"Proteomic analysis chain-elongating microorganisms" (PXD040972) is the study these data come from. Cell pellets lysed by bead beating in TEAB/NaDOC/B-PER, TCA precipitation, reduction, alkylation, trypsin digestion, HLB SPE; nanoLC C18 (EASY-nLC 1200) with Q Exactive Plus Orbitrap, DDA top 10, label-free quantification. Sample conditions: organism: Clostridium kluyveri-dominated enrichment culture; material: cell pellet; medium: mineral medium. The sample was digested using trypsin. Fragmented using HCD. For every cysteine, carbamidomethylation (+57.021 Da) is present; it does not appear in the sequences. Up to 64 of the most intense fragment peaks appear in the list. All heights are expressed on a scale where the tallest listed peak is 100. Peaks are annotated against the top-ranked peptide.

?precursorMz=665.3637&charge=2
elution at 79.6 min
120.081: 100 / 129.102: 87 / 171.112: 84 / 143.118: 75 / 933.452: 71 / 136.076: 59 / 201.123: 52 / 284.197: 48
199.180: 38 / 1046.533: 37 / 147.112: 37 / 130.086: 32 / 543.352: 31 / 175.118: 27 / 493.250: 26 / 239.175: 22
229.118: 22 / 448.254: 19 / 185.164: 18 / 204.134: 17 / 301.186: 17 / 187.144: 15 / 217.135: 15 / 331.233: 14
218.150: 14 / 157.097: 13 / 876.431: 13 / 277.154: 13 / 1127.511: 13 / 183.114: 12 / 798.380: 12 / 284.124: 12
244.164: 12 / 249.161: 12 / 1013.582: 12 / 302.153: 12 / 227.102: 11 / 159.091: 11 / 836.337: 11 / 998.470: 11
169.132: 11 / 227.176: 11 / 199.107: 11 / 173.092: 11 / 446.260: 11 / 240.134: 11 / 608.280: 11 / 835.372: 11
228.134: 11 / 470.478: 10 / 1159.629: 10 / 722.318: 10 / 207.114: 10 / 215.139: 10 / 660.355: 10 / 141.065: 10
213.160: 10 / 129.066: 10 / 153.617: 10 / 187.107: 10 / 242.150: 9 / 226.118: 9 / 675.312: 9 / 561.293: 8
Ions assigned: 147.112 (y(1) +K), 218.150 (y(2) +A), 331.233 (y(3) +L), 446.260 (y(4) +D), 561.293 (y(5) +D), 660.355 (y(6) +V), 876.431 (y(8) +SE), 933.452 (y(9) +G), 1046.533 (y(10) +L), 1159.629 (y(11) +L), 171.112 (b(2) +AV), 284.197 (b(3) +L), 129.102 (y(1)-18), 130.086 (y(1)-17), 201.123 (y(2)-17), 143.118 (a(2))
Candidates: {"AVLLGSEVDDLAK": 0.99}
Modified residues: none; Chemical formula: C58H100N14O21; Theoretical neutral mass: 1328.7187 Da; Mass error: -4.4 ppm; Intensity explained: 43%; Observed mass: 1328.713 Da; Cleavage: one end was not made by the enzyme; Residues the ladder does not order: A1-V2, S6-E7